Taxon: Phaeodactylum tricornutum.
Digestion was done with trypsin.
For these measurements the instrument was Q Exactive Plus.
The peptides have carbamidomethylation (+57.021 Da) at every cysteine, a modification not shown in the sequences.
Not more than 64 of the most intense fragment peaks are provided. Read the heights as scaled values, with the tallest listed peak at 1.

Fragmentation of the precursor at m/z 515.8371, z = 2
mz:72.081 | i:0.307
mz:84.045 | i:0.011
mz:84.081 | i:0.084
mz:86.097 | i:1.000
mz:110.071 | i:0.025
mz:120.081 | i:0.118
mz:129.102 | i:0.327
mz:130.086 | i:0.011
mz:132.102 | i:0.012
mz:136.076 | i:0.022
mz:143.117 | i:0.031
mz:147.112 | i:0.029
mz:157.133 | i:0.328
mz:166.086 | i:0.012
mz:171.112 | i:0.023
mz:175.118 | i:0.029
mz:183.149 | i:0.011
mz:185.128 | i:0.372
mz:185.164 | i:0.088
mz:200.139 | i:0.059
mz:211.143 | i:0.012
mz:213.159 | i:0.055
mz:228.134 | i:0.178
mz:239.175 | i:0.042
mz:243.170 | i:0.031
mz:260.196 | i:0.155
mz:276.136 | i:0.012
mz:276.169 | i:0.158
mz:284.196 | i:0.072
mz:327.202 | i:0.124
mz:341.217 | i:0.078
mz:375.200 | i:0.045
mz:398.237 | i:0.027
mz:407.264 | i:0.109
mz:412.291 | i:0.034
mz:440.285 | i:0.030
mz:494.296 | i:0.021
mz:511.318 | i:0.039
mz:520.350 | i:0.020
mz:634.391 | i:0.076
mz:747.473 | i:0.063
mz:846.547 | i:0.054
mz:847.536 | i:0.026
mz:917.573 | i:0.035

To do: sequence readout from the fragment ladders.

Precursor record: m/z 515.8371 | charge 2+ | neutral mass 1029.660 Da.

y ladder from the C-terminus, baseline water + proton = 19.018:
y1 132.102: +113.084 = L/I
y2 260.196: +128.094 = K
y3 407.264: +147.068 = F
y4 520.350: +113.086 = L/I
y5 634.391: +114.041 = N
y6 747.473: +113.082 = L/I
y7 846.547: +99.074 = V
y8 917.573: +71.026 = A
Remaining mass between the last y ion and MH+: 113.09 = L/I

Reading the b ions from the N-terminus, with a proton (1.007) as the start:
b2 185.128: +184.121 = tentatively A + L/I, order unknown
b3 284.196: +99.068 = V
b5 511.318: +227.122 = tentatively A + R, or L/I + N, or Q + V, order unknown

So the match is LAVLNIFKL, and its mass works out to 1029.659 Da. Telling L from I takes more than these masses.

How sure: 99%
Marked peaks: 132.102 is y1, 260.196 is y2, 407.264 is y3, 520.350 is y4, 634.391 is y5, 747.473 is y6, 846.547 is y7, 917.573 is y8, 185.128 is b2, 284.196 is b3, 511.318 is b5, 243.170 is y2-17, 494.296 is b5-17, 157.133 is a2, 143.117 is AV-28 internal, 171.112 is AV internal, 185.164 is VL-28 internal, 200.139 is LN-28 internal, 213.159 is VL internal, 228.134 is LN internal, 276.169 is FK internal, 327.202 is VLN internal, 341.217 is LNI internal, 375.200 is NIF internal, 398.237 is AVLN internal, 440.285 is VLNI internal, 72.081 is V immonium, 84.081 is K-17 immonium, 86.097 is L/I immonium, 120.081 is F immonium